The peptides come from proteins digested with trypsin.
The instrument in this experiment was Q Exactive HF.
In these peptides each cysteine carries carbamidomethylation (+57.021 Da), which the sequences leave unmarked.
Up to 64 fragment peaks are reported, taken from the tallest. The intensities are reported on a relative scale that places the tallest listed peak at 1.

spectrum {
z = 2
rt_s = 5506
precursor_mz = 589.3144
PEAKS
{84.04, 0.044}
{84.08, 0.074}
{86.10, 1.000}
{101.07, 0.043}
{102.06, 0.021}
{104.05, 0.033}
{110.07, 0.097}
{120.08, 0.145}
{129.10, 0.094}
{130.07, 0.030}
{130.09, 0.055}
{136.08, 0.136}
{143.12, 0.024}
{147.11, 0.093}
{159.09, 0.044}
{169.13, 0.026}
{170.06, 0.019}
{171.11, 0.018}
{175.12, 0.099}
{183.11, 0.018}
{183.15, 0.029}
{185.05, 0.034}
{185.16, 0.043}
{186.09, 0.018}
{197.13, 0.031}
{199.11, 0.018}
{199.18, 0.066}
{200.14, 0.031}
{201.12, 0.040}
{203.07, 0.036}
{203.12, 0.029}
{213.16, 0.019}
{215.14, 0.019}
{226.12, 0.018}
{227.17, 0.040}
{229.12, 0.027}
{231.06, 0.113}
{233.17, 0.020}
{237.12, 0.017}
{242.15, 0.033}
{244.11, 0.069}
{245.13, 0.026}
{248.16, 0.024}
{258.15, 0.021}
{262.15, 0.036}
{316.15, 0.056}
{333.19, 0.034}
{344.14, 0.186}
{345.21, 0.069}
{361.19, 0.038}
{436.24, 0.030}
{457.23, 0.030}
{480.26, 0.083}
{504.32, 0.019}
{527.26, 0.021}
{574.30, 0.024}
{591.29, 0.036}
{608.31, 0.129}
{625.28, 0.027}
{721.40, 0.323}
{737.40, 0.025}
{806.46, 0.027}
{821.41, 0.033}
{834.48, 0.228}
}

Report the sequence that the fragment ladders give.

The precursor's neutral mass is 1176.614 Da, given m/z 589.3144 and charge 2+.

The y ions, taken from the C-terminus, build up from water plus a proton (19.018):
y1 175.12: +156.10 = R
y2 262.15: +87.03 = S
y3 333.19: +71.04 = A
y4 480.26: +147.07 = F
y5 608.31: +128.05 = Q
y6 721.40: +113.09 = L/I
y7 834.48: +113.08 = L/I
Subtract the last y ion from the whole peptide (MH+): 343.14 = a stretch that the mass alone does not identify

b-ion ladder, read starting at the N-terminus, from a single proton (1.007):
b2 231.06: +230.05 = perhaps D + D
b3 344.14: +113.08 = L/I
b4 457.23: +113.09 = L/I

Result: [230.05 Da]LLLQFASR, incomplete where a mass is shown. Leu and Ile weigh the same, so both are written L.

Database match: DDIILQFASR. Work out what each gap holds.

- DD: calculated 230.054, observed 230.05
Peptide mass: 1176.614 Da (calculated).

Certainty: 99%
Annotated peaks: 175.12 is y1, 262.15 is y2, 333.19 is y3, 480.26 is y4, 608.31 is y5, 721.40 is y6, 834.48 is y7, 231.06 is b2, 344.14 is b3, 457.23 is b4, 245.13 is y2-NH3, 591.29 is y5-NH3, 203.07 is a2, 316.15 is a3, 199.18 is internal-II-CO, 201.12 is internal-DI-CO, 227.17 is internal-II, 229.12 is internal-DI, 242.15 is internal-LQ, 84.04 is imm. Q-NH3, 86.10 is imm. L/I, 101.07 is imm. Q, 120.08 is imm. F